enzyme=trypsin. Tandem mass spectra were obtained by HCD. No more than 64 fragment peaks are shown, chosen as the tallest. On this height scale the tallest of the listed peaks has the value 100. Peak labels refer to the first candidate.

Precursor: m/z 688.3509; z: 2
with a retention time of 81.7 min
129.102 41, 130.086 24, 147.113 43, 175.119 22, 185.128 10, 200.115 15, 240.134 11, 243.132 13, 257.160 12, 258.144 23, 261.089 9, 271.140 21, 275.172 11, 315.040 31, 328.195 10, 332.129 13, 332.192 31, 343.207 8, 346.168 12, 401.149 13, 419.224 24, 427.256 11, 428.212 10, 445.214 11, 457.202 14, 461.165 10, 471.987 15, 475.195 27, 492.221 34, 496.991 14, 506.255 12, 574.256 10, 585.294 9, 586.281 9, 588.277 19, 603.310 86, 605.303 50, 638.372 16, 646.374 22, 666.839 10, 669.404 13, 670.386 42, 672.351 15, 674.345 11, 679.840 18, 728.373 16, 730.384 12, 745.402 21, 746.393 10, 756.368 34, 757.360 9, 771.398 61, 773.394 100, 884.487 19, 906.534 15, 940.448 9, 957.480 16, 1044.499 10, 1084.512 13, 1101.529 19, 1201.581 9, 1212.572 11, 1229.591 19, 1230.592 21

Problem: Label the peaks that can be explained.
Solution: b6 at 773.394, y6 at 603.310, y8 at 771.398, b4 at 605.303, y1 at 147.113, y1-H2O at 129.102, b6-NH3 at 756.368, b3 at 492.221, y3 at 332.192, b3-NH3 at 475.195, y1-NH3 at 130.086, y4 at 419.224, y2-NH3 at 258.144, b11 13C at 1230.592, a6 at 745.402, b10 at 1101.529, b11 at 1229.591, b4-NH3 at 588.277, y9 at 884.487, precursor-NH3 2+ at 679.840, b8 at 957.480, b1 at 200.115, int. PSSGQ at 457.202, int. EL at 243.132, b10-NH3 at 1084.512, y5 at 506.255, y2-H2O at 257.160, y7 at 674.345, b11-NH3 at 1212.572, y2 at 275.172, y6-NH3 at 586.281, b8-NH3 at 940.448, y6-H2O at 585.294

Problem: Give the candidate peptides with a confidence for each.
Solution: (carb)-RYELPAPSSGQK
Match probability: 99%
Other candidates: none